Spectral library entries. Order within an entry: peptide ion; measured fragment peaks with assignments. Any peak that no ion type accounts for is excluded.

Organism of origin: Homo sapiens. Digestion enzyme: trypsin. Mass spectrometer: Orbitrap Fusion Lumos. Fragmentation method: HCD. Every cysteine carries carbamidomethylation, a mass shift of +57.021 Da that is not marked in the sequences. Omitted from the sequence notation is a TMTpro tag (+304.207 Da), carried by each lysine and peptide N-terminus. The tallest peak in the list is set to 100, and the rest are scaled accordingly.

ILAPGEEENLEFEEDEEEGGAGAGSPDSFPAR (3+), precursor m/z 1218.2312
```text
[120.081,3] [F immonium]
[175.119,13] [y1]
[241.081,6] [internal-EE-H2O]
[245.077,4] [internal-ED]
[249.123,3] [internal-EF-CO]
[259.092,7] [internal-EE]
[277.118,6] [internal-EF]
[282.108,3] [internal-SPD-H2O]
[284.124,4] [internal-PGE]
[300.118,3] [internal-SPD]
[326.182,8] [y3-NH3]
[343.208,39] [y3]
[356.108,6] [internal-EED-H2O]
[374.119,5] [internal-EED]
[388.150,3] [internal-EFE-H2O]
[390.304,8] [a1]
[406.160,3] [internal-EFE]
[413.166,7] [internal-PGEE]
[418.298,24] [b1]
[490.277,8] [y4]
[503.160,3] [internal-EEDE]
[531.382,35] [b2]
[542.209,9] [internal-PGEEE]
[574.424,3] [a3]
[577.309,33] [y5]
[602.420,100] [b3]
[656.251,10] [internal-PGEEEN]
[756.493,4] [b5]
[789.388,34] [y7]
[876.420,8] [y8]
[885.537,14] [b6]
[933.442,32] [y9]
[1004.478,10] [y10]
[1014.578,11] [b7]
[1043.488,3] [y11-H2O]
[1061.500,34] [y11]
[1132.538,10] [y12]
[1143.621,10] [b8]
[1189.559,8] [y13]
[1228.571,2] [y14-H2O]
[1246.581,22] [y14]
[1247.584,23] [y14 iso1]
[1257.666,12] [b9]
[1342.758,2] [a10]
[1370.748,12] [b10]
[1375.621,10] [y15]
[1499.793,12] [b11]
[1504.669,4] [y16]
```
Estimated probability: 0.99